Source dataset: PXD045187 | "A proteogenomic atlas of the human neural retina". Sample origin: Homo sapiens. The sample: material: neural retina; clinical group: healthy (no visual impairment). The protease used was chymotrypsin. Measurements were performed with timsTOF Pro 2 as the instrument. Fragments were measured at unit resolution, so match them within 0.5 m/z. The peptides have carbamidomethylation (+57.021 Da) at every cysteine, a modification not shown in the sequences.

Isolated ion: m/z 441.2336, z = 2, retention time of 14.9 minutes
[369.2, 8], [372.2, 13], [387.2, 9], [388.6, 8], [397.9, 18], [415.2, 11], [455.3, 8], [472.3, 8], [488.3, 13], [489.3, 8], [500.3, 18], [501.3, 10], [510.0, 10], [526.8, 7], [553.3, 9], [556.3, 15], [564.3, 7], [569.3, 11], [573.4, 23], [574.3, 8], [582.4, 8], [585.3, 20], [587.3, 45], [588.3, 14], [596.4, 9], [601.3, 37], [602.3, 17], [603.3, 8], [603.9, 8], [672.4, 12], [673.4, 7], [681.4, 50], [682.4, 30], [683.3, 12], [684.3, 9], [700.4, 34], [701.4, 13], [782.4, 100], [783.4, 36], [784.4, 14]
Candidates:
* VTKEELY [0.99]
Mods: none | Formula: C40H64N8O14 | Neutral mass: 880.453 Da | Order not shown by the fragments: none
Matched peaks:
  553.3 y4
  569.3 b5-H2O
  587.3 b5
  588.3 b5 iso1
  672.4 a6
  681.4 y5
  700.4 b6
  701.4 b6 iso1
  782.4 y6
  783.4 y6 iso1